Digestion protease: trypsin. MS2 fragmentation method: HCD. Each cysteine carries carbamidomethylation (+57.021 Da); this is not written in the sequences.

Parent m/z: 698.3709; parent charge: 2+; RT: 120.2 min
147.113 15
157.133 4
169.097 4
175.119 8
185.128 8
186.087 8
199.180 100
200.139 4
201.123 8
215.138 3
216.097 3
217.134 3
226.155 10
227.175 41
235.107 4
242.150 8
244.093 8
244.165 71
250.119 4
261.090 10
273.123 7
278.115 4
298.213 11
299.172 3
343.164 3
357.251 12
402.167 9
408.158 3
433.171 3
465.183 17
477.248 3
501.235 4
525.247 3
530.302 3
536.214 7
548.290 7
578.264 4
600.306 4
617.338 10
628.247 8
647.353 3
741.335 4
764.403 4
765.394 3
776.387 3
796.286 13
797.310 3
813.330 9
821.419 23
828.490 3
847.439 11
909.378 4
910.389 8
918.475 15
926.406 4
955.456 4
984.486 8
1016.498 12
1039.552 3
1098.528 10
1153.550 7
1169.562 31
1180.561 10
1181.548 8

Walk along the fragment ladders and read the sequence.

The precursor ion at m/z 698.3709 carries charge 2+, so its neutral mass is 1394.727 Da.

y ions read from the C-terminal end; the starting point is water plus a proton (19.018):
y1 147.113: +128.095 = K
y2 244.165: +97.052 = P
y3 357.251: +113.086 = L/I
y5 617.338: +260.087 = a gap that fits E + M (order open)
y6 764.403: +147.065 = F
y7 821.419: +57.016 = G
y8 984.486: +163.067 = Y
y9 1098.528: +114.042 = N
y10 1169.562: +71.034 = A
Gap between the last y ion and the whole peptide (MH+): 226.17 = maybe L/I + L/I

Reading the b ions from the N-terminus, with a proton (1.007) as the start:
b2 227.175: +226.168 = maybe L/I + L/I
b3 298.213: +71.038 = A

These singly charged ions give only part of the sequence: (226.168 Da)ANYGF(260.087 Da)LPK. L = Leu or Ile.

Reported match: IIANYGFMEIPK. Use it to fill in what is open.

II accounts for the 226.168 gap (calc. 226.168).
ME accounts for the 260.087 gap (calc. 260.083).
The whole peptide comes to 1394.727 Da, against 1394.727 measured.

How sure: almost certain
What each peak is: y(1) = 147.11, y(2) = 244.17, y(3) = 357.25, y(5) = 617.34, y(6) = 764.40, y(7) = 821.42, y(8) = 984.49, y(9) = 1098.53, y(10) = 1169.56, b(2) = 227.18, b(3) = 298.21, y(2)-18 = 226.16, y(5)-17 = 600.31, a(2) = 199.18, int. IA-28 = 157.13, int. IA = 185.13, int. AN = 186.09, int. NY-28 = 250.12, int. ME = 261.09, int. NY = 278.12, int. IAN = 299.17, int. FME = 408.16, int. GFME = 465.18